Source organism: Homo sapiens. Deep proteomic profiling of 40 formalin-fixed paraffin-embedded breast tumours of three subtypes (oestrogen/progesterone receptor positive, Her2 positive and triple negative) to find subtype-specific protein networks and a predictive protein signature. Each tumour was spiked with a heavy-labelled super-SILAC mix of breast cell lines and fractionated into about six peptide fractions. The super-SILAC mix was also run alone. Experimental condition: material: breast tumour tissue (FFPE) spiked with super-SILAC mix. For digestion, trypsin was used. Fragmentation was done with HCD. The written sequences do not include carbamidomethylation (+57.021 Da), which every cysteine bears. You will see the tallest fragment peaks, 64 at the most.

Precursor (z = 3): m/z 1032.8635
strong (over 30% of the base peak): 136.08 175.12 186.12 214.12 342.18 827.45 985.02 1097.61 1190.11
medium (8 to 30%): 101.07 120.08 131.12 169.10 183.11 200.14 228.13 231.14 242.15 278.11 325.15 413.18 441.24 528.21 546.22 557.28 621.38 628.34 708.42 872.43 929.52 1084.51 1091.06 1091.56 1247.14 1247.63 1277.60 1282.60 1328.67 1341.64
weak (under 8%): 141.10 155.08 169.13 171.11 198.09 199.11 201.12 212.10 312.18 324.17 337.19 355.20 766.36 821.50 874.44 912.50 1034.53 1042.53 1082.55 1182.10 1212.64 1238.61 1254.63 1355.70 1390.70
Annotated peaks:
ion	m/z
Imm-Q	101.07
Imm-Y	136.08
int PA-CO	141.10
int PG	155.08
int PA	169.10
int PT-CO	171.11
y1	175.12
int SL-H2O	183.11
a2	186.12
int PT	199.11
int VQ-CO	200.14
int SL	201.12
int NP	212.10
b2	214.12
int VQ	228.13
int LQ	242.15
int YN	278.11
b3-H2O	324.17
b3-NH3	325.15
b3	342.18
b4	441.24
int DVRW	557.28
y14^2	827.45
y8-NH3	912.50
y8	929.52
y17^2	985.02
y18^2	1042.53
y19-NH3^2	1082.55
y19^2	1091.06
y19^2 iso1	1091.56
y10	1097.61
y21^2	1190.11
y11	1212.64
y22-NH3^2	1238.61
Interpretation: NVQVYNPTPN[+0.9840]SLDVRWDPAPGPVLQYR (0.99)
Calculated mass: 3095.5465 Da
Intensity explained: 73%
Bonds covered: 12 of 26
Protein: Collagen alpha-1(XII) chain (COL12A1, Q99715)
Position in protein: 1939-1965
Species: Homo sapiens
Order not shown by the fragments: N1-V2, Y5-N6, P7-T8, S11-D13, V14-W16, P18-A19, P20-Y26